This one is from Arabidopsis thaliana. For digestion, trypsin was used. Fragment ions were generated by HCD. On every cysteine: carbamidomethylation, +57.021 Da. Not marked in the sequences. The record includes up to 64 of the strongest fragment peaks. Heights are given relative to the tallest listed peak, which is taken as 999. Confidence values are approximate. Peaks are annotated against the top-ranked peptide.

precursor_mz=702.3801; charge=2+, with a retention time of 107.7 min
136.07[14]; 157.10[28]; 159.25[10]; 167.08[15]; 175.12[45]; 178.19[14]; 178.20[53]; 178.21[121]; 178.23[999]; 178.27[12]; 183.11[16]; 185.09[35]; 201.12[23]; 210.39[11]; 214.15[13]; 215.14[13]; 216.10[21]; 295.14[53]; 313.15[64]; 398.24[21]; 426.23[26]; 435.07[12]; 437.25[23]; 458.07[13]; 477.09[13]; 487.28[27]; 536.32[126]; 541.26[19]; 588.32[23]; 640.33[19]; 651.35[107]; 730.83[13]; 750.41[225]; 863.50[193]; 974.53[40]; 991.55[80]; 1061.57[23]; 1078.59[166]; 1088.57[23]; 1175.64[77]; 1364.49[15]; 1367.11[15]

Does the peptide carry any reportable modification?
No modification to report.

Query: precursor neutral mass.
Mass (neutral) 1402.746 Da, computed as (m/z − 1.00728) × 2.

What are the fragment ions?
y1 +R 175.12
y3 +YV 437.25
y4 +V 536.32
y5 +D 651.35
y6 +V 750.41
y7 +I 863.50
y8 +Q 991.55
y9 +S 1078.59
y10 +P 1175.64
y10++ 588.32
b5 541.26
y8-NH3 974.53
y8-H2O++ 487.28
y9-NH3 1061.57
a2 201.12
int. PS-CO 157.10
int. PS-H2O 167.08
int. PS 185.09
int. SQ 216.10
int. PSQ-H2O 295.14
int. PSQ 313.15
int. PSQI 426.23
int. PSQIVD 640.33
immonium Y 136.07

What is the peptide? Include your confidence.
LDPSQIVDVYVR
Est. probability: 99%

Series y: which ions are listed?
y1, y3, y4, y5, y6, y7, y8, y9 and y10.